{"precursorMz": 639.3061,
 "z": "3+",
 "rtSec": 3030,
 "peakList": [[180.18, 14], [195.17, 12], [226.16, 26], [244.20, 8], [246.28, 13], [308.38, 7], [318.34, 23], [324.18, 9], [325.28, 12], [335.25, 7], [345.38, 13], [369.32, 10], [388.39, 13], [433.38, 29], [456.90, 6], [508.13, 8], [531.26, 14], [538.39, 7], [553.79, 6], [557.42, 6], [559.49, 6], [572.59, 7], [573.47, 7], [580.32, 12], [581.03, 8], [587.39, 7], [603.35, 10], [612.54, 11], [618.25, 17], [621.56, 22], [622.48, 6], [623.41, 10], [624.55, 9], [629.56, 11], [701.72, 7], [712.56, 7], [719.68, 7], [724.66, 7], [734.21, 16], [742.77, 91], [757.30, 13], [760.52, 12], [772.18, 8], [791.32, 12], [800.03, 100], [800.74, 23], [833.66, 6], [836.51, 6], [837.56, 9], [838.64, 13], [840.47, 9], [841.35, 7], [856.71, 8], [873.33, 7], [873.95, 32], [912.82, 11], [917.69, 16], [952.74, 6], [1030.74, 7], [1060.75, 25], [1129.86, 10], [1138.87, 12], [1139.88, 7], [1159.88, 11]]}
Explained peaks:
246.28: y(2)
345.38: y(3)
623.41: y(5)
760.52: y(6)
1060.75: y(9)
1159.88: y(10)
580.32: y(10)++
742.77: y(13)++
800.03: y(14)++
318.34: b(2)
433.38: b(3)
757.30: b(6)
856.71: b(7)
838.64: b(7)-H2O
Shortlist:
1. [Carbamidomethyl]-IM[Oxidation]DPNIVGNEHYDVAR, probability 85%
2. anything else, probability 15%
Modifications: carbamidomethylation on the N-terminus and oxidation on M2; Chemical formula: C81H126N24O28S; Calculated mass: 1914.8894 Da; Precursor mass error: +3.7 ppm; Cleavages seen: 8 of 15; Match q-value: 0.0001; Taxon: Mus musculus; Residues the ladder does not order: I1-M2, P4-I6, G8-E10, Y12-D13, A15-R16

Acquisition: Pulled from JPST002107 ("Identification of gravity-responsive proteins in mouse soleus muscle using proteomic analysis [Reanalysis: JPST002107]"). Source species: Mus musculus. Experimental condition: strain: C57BL/6J; material: soleus muscle; treatment: spaceflight. Digestion was done with trypsin. Acquired on LTQ Orbitrap Elite. Fragment m/z values are accurate only to about 0.5.